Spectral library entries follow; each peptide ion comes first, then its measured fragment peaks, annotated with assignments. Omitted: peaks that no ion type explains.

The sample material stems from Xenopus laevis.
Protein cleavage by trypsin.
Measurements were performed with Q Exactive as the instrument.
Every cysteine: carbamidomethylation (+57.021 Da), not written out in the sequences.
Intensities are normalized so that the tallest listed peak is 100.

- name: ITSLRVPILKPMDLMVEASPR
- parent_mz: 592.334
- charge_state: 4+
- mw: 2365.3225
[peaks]
175.119   64% (y1)
187.144   54% (a2)
197.128   29% (b2-18)
215.139   44% (b2)
255.144   38% (y2-17)
272.171   28% (y2)
310.213   11% (int VPI)
344.127   70% (int PMD)
359.202   24% (y3)
430.239   93% (y4)
457.211   24% (int PMDL)
541.275   23% (y5-18)
559.282   100% (y5)
571.352   10% (b5)
658.351   65% (y6)
880.558   26% (b8)
965.645   10% (a9)
993.652   42% (b9)
END
Estimated confidence: confident

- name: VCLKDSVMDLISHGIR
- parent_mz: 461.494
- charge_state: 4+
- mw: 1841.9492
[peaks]
133.043   19% (imm(C(cam)))
175.119   64% (y1)
241.645   9% (y4(2+))
260.105   9% (b2)
304.175   27% (y8(3+))
345.222   30% (y3)
482.285   29% (y4)
569.314   100% (y5)
682.399   35% (y6)
703.343   8% (b6)
910.503   18% (y8)
END
Estimated confidence: confident